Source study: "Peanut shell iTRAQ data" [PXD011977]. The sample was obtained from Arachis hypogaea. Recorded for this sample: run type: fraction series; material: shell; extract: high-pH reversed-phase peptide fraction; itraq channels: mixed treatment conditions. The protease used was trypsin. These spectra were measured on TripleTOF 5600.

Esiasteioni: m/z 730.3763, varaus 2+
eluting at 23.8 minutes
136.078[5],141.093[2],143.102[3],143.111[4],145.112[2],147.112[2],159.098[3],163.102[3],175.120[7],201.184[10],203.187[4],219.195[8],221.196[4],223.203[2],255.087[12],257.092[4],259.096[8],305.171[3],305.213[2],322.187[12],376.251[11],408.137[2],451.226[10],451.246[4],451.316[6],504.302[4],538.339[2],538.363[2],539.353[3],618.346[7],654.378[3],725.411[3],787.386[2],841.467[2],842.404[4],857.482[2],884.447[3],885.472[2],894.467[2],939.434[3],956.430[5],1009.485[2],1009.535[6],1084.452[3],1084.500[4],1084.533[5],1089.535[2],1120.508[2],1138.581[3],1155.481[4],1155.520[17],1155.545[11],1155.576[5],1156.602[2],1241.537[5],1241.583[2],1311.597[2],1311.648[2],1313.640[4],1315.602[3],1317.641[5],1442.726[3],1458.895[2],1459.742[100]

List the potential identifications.
1) (itraq8)-AQNLYDEFR (very high, 99%)

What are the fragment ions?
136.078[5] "imm(Y)",141.093[2] "none",143.102[3] "none",143.111[4] "none",145.112[2] "none",147.112[2] "none",159.098[3] "none",163.102[3] "none",175.120[7] "y1",201.184[10] "none",203.187[4] "none",219.195[8] "none",221.196[4] "none",223.203[2] "none",255.087[12] "none",257.092[4] "none",259.096[8] "none",305.171[3] "none",305.213[2] "intact tag",322.187[12] "y2",376.251[11] "b1",408.137[2] "internal YDE",451.226[10] "y3",451.246[4] "none",451.316[6] "none",504.302[4] "b2",538.339[2] "none",538.363[2] "none",539.353[3] "none",618.346[7] "b3",654.378[3] "none",725.411[3] "none",787.386[2] "none",841.467[2] "none",842.404[4] "y6",857.482[2] "none",884.447[3] "none",885.472[2] "none",894.467[2] "none",939.434[3] "y7-NH3",956.430[5] "y7",1009.485[2] "none",1009.535[6] "b6",1084.452[3] "none",1084.500[4] "y8",1084.533[5] "none",1089.535[2] "none",1120.508[2] "none",1138.581[3] "b7",1155.481[4] "none",1155.520[17] "none",1155.545[11] "none",1155.576[5] "none",1156.602[2] "none",1241.537[5] "none",1241.583[2] "none",1311.597[2] "none",1311.648[2] "none",1313.640[4] "none",1315.602[3] "none",1317.641[5] "none",1442.726[3] "none",1458.895[2] "none",1459.742[100] "precursor"

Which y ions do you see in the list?
y1, y2, y3, y6, y7 and y8.